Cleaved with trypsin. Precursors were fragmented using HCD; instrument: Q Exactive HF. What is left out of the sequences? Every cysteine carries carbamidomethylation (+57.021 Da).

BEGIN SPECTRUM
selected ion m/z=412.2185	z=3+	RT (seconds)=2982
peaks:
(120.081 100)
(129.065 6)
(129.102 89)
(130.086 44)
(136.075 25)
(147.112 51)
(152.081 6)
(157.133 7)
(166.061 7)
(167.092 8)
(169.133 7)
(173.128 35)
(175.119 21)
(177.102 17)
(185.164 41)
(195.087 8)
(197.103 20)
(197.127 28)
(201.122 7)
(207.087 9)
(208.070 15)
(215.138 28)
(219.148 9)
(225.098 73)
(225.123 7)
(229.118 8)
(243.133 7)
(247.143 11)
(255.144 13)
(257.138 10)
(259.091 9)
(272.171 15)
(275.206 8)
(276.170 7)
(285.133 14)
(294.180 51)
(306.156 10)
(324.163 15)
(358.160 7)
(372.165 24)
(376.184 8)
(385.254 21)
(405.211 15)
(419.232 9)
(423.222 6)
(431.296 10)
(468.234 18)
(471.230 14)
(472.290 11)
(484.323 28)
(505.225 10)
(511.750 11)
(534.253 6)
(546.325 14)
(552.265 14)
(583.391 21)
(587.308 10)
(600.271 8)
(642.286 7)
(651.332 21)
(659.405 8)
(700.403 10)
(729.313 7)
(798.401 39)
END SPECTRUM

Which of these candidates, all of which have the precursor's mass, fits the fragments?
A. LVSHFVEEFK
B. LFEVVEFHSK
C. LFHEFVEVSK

A = LVSHFVEEFK. Matched ions (b and y): 8 for A, 3 for B and 1 for C.

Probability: 0.99
Annotation: 120.081 = F immonium, 129.102 = y1-H2O, 147.112 = y1, 294.180 = y2, 130.086 = y1-NH3, 185.164 = a2, 798.401 = y6, 372.165 = int(SHF), 651.332 = y5, 468.234 = y7++, 405.211 = y3-H2O, 324.163 = int(VSH), 552.265 = y4, 471.230 = int(VSHF), 511.750 = y8++, 306.156 = int(VSH-H2O), 505.225 = int(FVEE), 376.184 = int(FVE), 276.170 = y2-H2O, 358.160 = int(VEE), 423.222 = y3, 534.253 = y4-H2O